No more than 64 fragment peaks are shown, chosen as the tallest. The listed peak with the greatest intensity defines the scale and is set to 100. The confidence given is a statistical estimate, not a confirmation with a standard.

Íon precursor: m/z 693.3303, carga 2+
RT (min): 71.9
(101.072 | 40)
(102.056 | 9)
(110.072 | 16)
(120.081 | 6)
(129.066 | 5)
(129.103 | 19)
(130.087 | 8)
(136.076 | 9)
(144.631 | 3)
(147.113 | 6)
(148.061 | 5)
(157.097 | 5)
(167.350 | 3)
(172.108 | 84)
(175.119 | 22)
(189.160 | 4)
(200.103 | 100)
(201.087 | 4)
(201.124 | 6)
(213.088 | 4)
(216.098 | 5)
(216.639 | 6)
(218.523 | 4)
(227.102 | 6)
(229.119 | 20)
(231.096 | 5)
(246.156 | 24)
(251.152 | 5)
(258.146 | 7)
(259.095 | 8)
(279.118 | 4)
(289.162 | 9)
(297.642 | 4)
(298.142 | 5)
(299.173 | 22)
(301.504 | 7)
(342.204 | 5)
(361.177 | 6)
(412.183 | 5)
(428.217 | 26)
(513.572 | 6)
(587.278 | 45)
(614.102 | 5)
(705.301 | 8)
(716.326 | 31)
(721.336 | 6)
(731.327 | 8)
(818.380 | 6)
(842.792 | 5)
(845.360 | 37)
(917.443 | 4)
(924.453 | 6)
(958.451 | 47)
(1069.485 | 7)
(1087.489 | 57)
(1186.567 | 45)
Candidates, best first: {"(cam)-AAVELEEPEDAR": 0.80}
Ion assignments: 200.103 b2; 172.108 a2; 1087.489 y9; 958.451 y8; 587.278 y5; 1186.567 y10; 101.072 a1; 845.360 y7; 716.326 y6; 428.217 b4; 246.156 y2; 299.173 b3; 175.119 y1; 229.119 int. VE; 102.056 immonium E; 259.095 int. EE; 1069.485 y9-H2O; 201.124 int. VE-CO; 227.102 int. EP; 361.177 y3; 129.066 b1; 231.096 int. EE-CO; 342.204 int. VEL

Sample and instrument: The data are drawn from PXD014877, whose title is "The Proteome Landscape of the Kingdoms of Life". Sample conditions: organism: Gallus gallus; fraction: high-pH fraction 7. The protease here was trypsin. Instrument and fragmentation method: Q Exactive, HCD.